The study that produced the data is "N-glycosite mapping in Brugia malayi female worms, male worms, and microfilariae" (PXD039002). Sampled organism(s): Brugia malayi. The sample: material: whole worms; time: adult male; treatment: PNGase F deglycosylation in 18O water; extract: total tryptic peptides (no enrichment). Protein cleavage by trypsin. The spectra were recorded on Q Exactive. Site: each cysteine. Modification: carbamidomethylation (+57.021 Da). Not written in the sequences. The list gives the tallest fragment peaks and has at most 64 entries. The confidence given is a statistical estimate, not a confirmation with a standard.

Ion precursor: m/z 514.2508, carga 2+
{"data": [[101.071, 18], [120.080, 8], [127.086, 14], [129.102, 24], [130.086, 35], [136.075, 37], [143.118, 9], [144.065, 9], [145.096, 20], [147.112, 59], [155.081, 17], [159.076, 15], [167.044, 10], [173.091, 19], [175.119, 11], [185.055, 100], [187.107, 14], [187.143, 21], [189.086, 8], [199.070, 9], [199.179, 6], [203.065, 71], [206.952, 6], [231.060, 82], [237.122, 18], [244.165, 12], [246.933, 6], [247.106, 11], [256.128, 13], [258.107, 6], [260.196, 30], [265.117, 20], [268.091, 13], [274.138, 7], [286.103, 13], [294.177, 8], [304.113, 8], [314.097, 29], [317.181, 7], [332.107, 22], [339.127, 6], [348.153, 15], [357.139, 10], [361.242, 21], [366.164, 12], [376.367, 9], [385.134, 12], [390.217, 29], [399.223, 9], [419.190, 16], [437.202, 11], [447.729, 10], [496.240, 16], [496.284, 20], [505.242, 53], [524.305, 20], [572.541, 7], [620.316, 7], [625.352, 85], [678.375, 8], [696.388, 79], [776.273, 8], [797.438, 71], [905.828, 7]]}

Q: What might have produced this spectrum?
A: {"DDTATYTIK": 0.99}

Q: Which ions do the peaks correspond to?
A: {"129.102": "y1-H2O", "130.086": "y1-NH3", "136.075": "Imm-Y", "145.096": "TA-CO internal", "147.112": "y1", "155.081": "TA-H2O internal", "173.091": "TA internal", "203.065": "a2", "231.060": "b2", "237.122": "TY-CO internal", "247.106": "TY-H2O internal", "256.128": "TAT-H2O internal", "260.196": "y2", "265.117": "TY internal", "274.138": "TAT internal", "304.113": "a3", "314.097": "b3-H2O", "332.107": "b3", "348.153": "TYT-H2O internal", "361.242": "y3", "366.164": "TYT internal", "385.134": "b4-H2O", "390.217": "y7-H2O 2+", "399.223": "y7 2+", "437.202": "TATY internal", "447.729": "y8-H2O 2+", "505.242": "p-H2O 2+", "524.305": "y4", "625.352": "y5", "678.375": "y6-H2O", "696.388": "y6", "797.438": "y7"}

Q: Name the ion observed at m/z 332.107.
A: Peak at m/z 332.107, assigned b3: the first 3 residues (DDT), charge 1+.

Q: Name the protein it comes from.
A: non-specific serine/threonine protein kinase (bma-unc-22, A0A0K0JSP5), residues 4806 to 4814.